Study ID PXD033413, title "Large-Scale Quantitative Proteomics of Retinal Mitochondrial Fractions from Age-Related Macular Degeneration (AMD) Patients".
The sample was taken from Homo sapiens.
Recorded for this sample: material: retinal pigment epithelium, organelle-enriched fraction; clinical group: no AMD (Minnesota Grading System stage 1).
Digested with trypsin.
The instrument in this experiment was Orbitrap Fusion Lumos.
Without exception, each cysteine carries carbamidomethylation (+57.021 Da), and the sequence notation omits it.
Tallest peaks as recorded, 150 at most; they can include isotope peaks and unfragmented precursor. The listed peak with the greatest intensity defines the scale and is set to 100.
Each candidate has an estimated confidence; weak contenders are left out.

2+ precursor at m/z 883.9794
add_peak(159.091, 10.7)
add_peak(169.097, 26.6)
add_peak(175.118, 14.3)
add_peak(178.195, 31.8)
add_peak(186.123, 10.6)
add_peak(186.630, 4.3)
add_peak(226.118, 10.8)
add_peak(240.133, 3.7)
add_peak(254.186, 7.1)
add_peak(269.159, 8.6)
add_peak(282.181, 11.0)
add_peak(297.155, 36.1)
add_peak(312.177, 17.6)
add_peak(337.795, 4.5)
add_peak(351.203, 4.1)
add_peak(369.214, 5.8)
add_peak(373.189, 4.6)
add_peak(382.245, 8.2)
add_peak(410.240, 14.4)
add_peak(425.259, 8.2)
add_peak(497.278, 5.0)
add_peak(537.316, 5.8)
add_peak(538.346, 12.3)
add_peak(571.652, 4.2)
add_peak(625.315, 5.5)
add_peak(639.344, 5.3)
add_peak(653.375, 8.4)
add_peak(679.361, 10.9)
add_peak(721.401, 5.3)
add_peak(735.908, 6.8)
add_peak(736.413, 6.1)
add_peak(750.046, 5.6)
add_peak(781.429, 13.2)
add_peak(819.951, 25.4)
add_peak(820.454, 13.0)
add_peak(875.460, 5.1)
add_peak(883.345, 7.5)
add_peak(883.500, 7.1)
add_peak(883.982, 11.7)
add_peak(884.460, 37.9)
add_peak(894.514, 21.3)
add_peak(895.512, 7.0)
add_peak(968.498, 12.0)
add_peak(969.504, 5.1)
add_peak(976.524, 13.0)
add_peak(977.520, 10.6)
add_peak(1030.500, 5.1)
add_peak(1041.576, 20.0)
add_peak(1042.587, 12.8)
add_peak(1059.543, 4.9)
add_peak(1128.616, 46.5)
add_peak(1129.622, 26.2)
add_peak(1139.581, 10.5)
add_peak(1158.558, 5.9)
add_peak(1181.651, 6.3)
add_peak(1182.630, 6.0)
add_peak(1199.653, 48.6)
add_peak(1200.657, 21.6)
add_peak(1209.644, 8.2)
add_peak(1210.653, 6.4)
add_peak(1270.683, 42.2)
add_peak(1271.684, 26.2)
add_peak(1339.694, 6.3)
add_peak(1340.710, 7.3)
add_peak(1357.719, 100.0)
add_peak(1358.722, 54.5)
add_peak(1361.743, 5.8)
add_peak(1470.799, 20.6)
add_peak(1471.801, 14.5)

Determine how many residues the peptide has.
Residue count: 17.

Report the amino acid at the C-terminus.
That is arginine (R).

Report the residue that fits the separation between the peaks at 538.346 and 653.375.
Delta = 115.029; match: aspartate (D) (residue mass 115.027).

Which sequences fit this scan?
GAPAISAASFLQDLIHR
Reliability: high, 99%
Alternative assignments: none in contention

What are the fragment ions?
{"175.118": "y1", "312.177": "y2", "425.259": "y3", "538.346": "y4", "653.375": "y5", "781.429": "y6", "894.514": "y7", "1041.576": "y8", "1128.616": "y9", "1199.653": "y10", "1270.683": "y11", "1357.719": "y12", "679.361": "y12++", "1470.799": "y13", "735.908": "y13++", "819.951": "y15++", "226.118": "b3", "297.155": "b4", "410.240": "b5", "497.278": "b6", "639.344": "b8", "1181.651": "y10-H2O", "1182.630": "y10-NH3", "1339.694": "y12-H2O", "1340.710": "y12-NH3", "269.159": "a4", "382.245": "a5", "875.460": "prec-NH3++", "883.982": "prec++", "169.097": "int(AP)", "240.133": "int(APA)", "282.181": "int(PAI)", "369.214": "int(PAIS)", "736.413": "y13++ isotope", "820.454": "y15++ isotope", "895.512": "y7 isotope", "1042.587": "y8 isotope", "1129.622": "y9 isotope", "1200.657": "y10 isotope", "1271.684": "y11 isotope", "1358.722": "y12 isotope", "1471.801": "y13 isotope"}